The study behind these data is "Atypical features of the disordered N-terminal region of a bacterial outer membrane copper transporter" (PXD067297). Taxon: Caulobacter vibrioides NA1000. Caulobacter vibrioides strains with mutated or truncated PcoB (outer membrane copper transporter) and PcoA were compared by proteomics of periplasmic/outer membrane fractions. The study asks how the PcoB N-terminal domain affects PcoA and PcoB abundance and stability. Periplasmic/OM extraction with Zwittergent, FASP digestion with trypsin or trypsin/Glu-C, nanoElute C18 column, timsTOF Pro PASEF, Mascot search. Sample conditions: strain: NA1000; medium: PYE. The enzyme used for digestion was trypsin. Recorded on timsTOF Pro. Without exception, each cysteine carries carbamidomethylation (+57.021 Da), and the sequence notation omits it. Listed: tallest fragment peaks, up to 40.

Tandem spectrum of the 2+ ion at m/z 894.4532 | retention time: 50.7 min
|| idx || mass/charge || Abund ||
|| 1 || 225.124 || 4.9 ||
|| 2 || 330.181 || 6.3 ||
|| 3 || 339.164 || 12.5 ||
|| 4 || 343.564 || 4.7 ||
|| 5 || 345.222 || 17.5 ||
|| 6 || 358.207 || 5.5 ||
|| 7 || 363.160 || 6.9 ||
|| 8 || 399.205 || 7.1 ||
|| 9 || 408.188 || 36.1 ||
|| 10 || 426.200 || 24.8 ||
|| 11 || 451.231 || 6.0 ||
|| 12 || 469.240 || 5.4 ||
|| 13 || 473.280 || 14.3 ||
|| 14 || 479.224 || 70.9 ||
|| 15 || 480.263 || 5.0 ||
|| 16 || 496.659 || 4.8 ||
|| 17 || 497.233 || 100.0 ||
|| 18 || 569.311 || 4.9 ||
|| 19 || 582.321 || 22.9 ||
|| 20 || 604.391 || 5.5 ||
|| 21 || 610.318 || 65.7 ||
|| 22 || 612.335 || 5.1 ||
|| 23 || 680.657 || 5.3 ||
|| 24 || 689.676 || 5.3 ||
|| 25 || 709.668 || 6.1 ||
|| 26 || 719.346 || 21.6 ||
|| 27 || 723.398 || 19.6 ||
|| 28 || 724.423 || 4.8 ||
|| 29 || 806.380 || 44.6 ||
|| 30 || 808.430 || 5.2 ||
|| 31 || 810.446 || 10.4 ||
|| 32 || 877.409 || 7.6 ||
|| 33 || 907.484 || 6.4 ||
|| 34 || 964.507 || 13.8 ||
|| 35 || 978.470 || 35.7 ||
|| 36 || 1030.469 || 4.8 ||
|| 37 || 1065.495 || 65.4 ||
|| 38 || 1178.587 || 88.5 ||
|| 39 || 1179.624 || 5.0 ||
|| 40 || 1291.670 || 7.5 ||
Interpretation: [-17.0265]-QLGGSAIISTASDMQLGR
Confidence: confident, 99%
PTMs: cyclisation to pyroglutamate on the N-terminus
Elemental formula: C74H126N22O27S
Theoretical neutral mass: 1786.8883 Da
Cleavages seen: 12 of 17
Source protein: Ornithine carbamoyltransferase (argF, Q9A653)
Measured neutral mass: 1786.892 Da
Peak labels: 225.124 (b2), 339.164 (b4), 345.222 (y3), 408.188 (b5-H2O), 426.200 (b5), 469.240 (a6), 473.280 (y4), 479.224 (b6-H2O), 497.233 (b6), 582.321 (a7), 610.318 (b7), 719.346 (y6), 723.398 (b8), 806.380 (y7), 810.446 (b9), 877.409 (y8), 964.507 (b11-H2O), 978.470 (y9), 1065.495 (y10), 1178.587 (y11), 1291.670 (y12)